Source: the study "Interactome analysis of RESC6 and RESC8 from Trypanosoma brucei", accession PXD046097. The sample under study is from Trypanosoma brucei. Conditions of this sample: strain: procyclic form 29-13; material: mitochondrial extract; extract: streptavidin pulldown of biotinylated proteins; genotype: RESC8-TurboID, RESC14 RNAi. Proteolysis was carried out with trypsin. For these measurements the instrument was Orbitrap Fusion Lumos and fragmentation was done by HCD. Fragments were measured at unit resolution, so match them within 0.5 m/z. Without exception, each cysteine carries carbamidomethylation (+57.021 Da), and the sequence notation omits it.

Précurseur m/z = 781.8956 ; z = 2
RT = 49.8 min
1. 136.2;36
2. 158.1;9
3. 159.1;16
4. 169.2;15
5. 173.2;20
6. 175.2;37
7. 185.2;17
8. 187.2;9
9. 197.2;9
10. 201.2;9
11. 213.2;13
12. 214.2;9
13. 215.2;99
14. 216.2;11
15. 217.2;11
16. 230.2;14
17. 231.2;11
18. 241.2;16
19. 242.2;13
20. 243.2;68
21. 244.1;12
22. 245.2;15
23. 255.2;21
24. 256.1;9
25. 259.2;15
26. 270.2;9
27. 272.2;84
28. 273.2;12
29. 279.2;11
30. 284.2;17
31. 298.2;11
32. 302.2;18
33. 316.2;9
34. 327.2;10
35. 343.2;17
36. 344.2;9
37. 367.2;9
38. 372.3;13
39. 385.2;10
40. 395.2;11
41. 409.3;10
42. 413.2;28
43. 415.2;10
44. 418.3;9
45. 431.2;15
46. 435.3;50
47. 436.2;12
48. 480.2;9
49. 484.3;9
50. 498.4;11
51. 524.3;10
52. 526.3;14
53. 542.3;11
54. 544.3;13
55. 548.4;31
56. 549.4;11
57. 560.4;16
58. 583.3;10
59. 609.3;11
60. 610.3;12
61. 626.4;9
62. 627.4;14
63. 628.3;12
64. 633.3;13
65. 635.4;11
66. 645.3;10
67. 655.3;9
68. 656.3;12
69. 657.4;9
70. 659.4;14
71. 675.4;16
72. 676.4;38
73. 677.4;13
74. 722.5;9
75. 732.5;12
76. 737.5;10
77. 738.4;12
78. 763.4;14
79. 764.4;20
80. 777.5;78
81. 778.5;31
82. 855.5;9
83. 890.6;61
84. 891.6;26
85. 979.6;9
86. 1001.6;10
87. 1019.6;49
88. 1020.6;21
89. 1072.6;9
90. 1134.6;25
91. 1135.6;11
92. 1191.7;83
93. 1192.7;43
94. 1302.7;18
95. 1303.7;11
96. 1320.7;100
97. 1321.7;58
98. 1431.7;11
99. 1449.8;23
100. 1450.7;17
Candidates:
1) IEEGDELTQLYPR, probability 0.99
Elemental formula: C68H107N17O25
Monoisotopic mass: 1561.7624 Da
Share of listed intensity explained: 62%
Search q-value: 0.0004
Observed mass: 1561.777 Da
Order not shown by the fragments: none
Labelled peaks: 136.2: Y immonium, 158.1: y1-NH3, 175.2: y1, 215.2: a2, 243.2: b2, 255.2: y2-NH3, 272.2: y2, 372.3: b3, 418.3: y3-NH3, 435.3: y3, 436.2: y3 isotope, 526.3: b5-H2O, 544.3: b5, 548.4: y4, 549.4: y4 isotope, 655.3: b6-H2O, 659.4: y5-NH3, 676.4: y5, 677.4: y5 isotope, 777.5: y6, 778.5: y6 isotope, 890.6: y7, 891.6: y7 isotope, 1001.6: y8-H2O, 1019.6: y8, 1020.6: y8 isotope, 1134.6: y9, 1135.6: y9 isotope, 1191.7: y10, 1192.7: y10 isotope, 1302.7: y11-H2O, 1320.7: y11, 1321.7: y11 isotope, 1431.7: y12-H2O, 1449.8: y12, 1450.7: y12 isotope